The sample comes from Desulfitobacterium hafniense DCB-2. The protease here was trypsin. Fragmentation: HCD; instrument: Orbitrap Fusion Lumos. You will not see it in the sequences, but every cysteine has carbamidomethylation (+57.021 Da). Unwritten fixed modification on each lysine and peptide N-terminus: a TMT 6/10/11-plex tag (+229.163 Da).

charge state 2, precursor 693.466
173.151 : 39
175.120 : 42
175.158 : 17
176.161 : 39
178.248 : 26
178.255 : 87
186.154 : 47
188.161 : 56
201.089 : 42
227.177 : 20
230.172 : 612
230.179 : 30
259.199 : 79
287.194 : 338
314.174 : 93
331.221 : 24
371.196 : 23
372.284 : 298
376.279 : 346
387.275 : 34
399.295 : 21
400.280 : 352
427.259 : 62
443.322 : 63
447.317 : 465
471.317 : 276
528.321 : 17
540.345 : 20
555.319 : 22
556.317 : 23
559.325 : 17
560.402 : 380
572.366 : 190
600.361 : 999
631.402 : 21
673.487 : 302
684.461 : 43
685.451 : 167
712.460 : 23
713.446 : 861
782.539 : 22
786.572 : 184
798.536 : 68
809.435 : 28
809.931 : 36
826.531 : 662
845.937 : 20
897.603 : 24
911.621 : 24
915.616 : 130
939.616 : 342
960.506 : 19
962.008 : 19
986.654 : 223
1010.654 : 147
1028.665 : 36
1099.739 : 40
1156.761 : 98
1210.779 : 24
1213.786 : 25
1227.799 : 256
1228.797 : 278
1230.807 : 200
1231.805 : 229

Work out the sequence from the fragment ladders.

In neutral form, the 2+ precursor at m/z 693.466 has a mass of 1384.917 Da.

y series, read from the C-terminus, starting from water plus a proton (19.018):
y1 376.279: +357.261 = K(+229.16)
y2 447.317: +71.038 = A
y3 560.402: +113.085 = L/I
y4 673.487: +113.085 = L/I
y5 786.572: +113.085 = L/I
y6 915.616: +129.044 = E
y7 986.654: +71.038 = A
y8 1099.739: +113.085 = L/I
The gap from the last y ion to the whole peptide (MH+) is 286.19, which corresponds to G with the terminal +229.16

b series, reading in from the N-terminus, initial value a proton (1.007):
b1 287.194: +286.187 = G with the terminal +229.16
b2 400.280: +113.086 = L/I
b3 471.317: +71.037 = A
b4 600.361: +129.044 = E
b5 713.446: +113.085 = L/I
b6 826.531: +113.085 = L/I
b7 939.616: +113.085 = L/I
b8 1010.654: +71.038 = A
From the last b ion to the whole peptide (MH+ - H2O): 357.26 = K(+229.16)

The peptide assignment is GIAEIIIAK, for which the calculated mass is 1384.906 Da. Telling L from I takes more than these masses.

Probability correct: 99%
Fragment annotation: 201.09 is int. AE, 227.18 is int. II, 230.17 is tag ion, 259.20 is a1, 287.19 is b1, 314.17 is int. IAE, 372.28 is a2, 376.28 is y1, 400.28 is b2, 427.26 is int. IAEI, 443.32 is a3, 447.32 is y2, 471.32 is b3, 560.40 is y3, 572.37 is a4, 600.36 is b4, 673.49 is y4, 684.46 is parent-H2O^2+, 685.45 is a5, 713.45 is b5, 786.57 is y5, 798.54 is a6, 826.53 is b6, 897.60 is y6-H2O, 911.62 is a7, 915.62 is y6, 939.62 is b7, 986.65 is y7, 1010.65 is b8, 1099.74 is y8